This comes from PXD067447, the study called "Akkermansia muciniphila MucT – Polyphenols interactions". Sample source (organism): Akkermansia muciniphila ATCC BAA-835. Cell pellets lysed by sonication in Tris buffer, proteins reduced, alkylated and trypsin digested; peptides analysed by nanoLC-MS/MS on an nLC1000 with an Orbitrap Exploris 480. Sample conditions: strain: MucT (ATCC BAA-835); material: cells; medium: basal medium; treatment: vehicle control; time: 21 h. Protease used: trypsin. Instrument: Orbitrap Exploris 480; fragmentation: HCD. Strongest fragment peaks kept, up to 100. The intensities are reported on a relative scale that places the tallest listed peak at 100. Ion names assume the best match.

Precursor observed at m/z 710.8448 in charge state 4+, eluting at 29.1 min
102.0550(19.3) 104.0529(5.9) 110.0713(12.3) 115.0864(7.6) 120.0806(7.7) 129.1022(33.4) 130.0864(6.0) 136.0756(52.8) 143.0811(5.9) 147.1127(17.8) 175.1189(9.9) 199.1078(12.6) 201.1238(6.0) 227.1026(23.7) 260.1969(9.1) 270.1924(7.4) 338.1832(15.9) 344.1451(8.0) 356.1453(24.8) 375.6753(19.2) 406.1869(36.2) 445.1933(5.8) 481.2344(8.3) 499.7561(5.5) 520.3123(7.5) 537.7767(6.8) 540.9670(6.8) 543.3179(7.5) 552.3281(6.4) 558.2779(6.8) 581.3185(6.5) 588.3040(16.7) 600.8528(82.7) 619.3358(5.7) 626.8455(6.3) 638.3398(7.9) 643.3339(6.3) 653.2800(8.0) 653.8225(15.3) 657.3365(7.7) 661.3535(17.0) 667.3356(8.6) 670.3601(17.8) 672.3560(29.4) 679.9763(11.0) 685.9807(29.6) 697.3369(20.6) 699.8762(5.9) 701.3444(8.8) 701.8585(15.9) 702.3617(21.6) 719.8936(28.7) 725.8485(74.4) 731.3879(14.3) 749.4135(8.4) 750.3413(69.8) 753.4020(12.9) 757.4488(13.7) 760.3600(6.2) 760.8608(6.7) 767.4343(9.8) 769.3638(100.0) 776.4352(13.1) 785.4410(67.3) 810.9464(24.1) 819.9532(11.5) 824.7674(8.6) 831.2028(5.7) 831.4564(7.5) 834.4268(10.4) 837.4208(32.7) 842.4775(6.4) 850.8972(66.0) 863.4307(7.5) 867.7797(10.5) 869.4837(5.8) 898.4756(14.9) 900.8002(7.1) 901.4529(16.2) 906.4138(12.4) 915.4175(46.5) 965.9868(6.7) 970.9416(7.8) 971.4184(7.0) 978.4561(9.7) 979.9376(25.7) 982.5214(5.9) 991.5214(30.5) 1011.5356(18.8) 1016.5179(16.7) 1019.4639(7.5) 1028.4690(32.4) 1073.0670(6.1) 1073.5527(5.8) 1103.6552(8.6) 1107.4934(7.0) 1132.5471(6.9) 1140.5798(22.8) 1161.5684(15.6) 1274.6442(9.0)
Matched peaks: 175.1189 is y1 +R, 406.1869 is y3 +GC(pam), 481.2344 is y8 2+, 537.7767 is y9 2+ +L, 588.3040 is y10 2+ +T, 653.8225 is y11 2+ +M, 697.3369 is y12 2+ +S, 725.8485 is y13 2+ +G, 769.3638 is y14 2+ +S, 850.8972 is y15 2+ +Y, 915.4175 is y16 2+ +E, 979.9376 is y17 2+ +E, 1028.4690 is y18 2+ +P, 685.9807 is y18 3+, 543.3179 is b5, 672.3560 is b6 +E, 785.4410 is b7 +L, 1011.5356 is b9 +PE, 1140.5798 is b10 +E, 760.3600 is y14-H2O 2+, 906.4138 is y16-H2O 2+, 970.9416 is y17-H2O 2+, 971.4184 is y17-NH3 2+, 1019.4639 is y18-H2O 2+, 767.4343 is b7-H2O, 757.4488 is a7, 199.1078 is internal PE-CO, 227.1026 is internal PE, 356.1453 is internal PEE, 445.1933 is internal SVEE, 102.0550 is imm. E, 104.0529 is imm. M, 136.0756 is imm. Y, 760.8608 is y14-H2O 2+ isotope
Proposed peptides:
* KVSVEELPEEYSGSMTLGRNLDGC(pam)R | favoured, 75%
Neutral mass: 2839.350 Da